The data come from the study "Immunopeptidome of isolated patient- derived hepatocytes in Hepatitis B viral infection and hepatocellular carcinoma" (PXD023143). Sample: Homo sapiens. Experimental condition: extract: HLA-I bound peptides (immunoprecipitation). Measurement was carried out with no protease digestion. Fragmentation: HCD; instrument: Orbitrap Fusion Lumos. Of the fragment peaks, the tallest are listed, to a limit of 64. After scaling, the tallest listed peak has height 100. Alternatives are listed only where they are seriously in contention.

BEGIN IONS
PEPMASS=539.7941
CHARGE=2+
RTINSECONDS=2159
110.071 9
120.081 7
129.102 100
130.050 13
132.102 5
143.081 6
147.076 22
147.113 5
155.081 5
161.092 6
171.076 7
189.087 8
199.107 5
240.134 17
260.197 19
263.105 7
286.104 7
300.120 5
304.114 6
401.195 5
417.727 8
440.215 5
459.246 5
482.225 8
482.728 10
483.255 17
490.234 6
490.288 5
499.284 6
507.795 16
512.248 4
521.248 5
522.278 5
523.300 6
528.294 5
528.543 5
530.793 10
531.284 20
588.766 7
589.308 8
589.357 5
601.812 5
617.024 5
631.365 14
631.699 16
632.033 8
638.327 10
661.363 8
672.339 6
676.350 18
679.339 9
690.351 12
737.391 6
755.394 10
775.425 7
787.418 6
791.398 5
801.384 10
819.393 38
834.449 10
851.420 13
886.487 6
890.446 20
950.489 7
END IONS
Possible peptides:
1. KVM(ox)DVTEKL, probability 99%
Formula: C46H83N11O16S
Calculated mass: 1077.5740 Da
Precursor error: -0.3 ppm
Species: Homo sapiens
Precursor neutral mass: 1077.574 Da
Stretches of unproven order: M3-D4
Explained peaks: 819.393 = b7 | 531.284 = precursor-NH3 2+ | 260.197 = y2 | 507.795 = precursor-CH4SO 2+ | 851.420 = y7 | 690.351 = b6 | 801.384 = b7-H2O | 530.793 = precursor-H2O 2+ | 755.394 = b7-CH4SO | 589.308 = b5 | 950.489 = y8 | 787.418 = y7-CH4SO | 672.339 = b6-H2O | 490.234 = b4 | 886.487 = y8-CH4SO | 791.398 = a7 | 401.195 = b7-H2O 2+ | 132.102 = y1 | 490.288 = y4 | 589.357 = y5